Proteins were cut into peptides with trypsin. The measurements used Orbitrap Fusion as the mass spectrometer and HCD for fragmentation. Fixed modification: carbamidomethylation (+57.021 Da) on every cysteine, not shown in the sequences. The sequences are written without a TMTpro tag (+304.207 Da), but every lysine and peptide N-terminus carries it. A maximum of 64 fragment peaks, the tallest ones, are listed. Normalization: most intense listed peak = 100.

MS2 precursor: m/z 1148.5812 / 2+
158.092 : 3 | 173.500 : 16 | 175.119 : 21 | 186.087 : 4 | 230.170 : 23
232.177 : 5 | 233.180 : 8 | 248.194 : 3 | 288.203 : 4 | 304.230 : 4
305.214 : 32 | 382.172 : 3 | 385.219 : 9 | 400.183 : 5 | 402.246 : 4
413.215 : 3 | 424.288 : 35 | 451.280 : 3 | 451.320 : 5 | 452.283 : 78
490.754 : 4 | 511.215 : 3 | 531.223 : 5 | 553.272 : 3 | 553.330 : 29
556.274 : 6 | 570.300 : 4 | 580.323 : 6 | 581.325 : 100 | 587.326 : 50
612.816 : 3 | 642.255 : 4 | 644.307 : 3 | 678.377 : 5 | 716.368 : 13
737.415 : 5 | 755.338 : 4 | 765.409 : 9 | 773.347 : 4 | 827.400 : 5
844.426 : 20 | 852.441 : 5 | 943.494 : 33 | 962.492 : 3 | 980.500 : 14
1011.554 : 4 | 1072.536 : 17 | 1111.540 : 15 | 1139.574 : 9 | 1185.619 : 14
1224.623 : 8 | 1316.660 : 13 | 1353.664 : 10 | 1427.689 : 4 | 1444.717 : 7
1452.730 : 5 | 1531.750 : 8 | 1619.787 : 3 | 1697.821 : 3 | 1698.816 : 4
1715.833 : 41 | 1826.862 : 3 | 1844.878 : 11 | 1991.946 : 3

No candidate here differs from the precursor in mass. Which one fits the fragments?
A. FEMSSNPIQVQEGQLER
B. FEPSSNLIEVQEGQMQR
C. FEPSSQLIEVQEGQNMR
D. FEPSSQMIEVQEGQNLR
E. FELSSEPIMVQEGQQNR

D; FEPSSQMIEVQEGQNLR. Matching the b and y ions to the spectrum gives 5 for A, 10 for B, 12 for C, 24 for D and 5 for E.

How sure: very strong, 99%
Assignments:
mz,ion
175.119,y1
288.203,y2
402.246,y3
587.326,y5
716.368,y6
844.426,y7
943.494,y8
1072.536,y9
1185.619,y10
1316.660,y11
1444.717,y12
1531.750,y13
1715.833,y15
1844.878,y16
452.283,b1
581.325,b2
678.377,b3
765.409,b4
852.441,b5
980.500,b6
1111.540,b7
1224.623,b8
1353.664,b9
1452.730,b10
158.092,y1-NH3
385.219,y3-NH3
570.300,y5-NH3
827.400,y7-NH3
1427.689,y12-NH3
1697.821,y15-H2O
1698.816,y15-NH3
1826.862,y16-H2O
962.492,b6-H2O
1991.946,b15-NH3
424.288,a1
553.330,a2
737.415,a4
1139.574,parent-H2O++
186.087,GQ internal
400.183,PSSQ internal
413.215,GQNL internal
531.223,PSSQM internal
644.307,PSSQMI internal
305.214,cleaved tag